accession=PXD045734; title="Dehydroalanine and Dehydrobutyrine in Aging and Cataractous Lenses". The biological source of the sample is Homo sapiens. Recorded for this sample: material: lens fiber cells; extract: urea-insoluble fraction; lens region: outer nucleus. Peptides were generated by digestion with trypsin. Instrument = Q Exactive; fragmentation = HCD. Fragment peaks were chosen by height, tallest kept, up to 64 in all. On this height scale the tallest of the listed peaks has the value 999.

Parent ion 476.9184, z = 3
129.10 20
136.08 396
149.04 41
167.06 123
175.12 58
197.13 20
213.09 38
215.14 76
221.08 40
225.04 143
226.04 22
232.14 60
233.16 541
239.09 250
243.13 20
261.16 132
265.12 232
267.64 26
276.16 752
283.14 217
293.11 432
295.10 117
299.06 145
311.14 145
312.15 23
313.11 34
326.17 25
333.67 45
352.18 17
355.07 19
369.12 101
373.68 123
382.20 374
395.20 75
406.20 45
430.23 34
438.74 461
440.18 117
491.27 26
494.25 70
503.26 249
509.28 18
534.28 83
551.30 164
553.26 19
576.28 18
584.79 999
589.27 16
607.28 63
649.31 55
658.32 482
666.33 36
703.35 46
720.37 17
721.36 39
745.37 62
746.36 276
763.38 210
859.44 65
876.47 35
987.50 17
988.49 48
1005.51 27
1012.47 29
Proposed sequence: EYLFKVC[+57.0215]ARN[+0.9840]K
Estimated confidence: 0.55
Alternative assignments: EYLFKVC[+57.0215]AR[+0.9840]NK (0.05)
Too few site-determining ions to place the modification firmly.
Assigned peaks for the first candidate:
129.10	y1-H2O
136.08	immonium Y
265.12	a2
293.11	b2
406.20	b3
430.23	y7-NH3++
438.74	y7++
553.26	b4
649.31	y5
859.44	y7-NH3
876.47	y7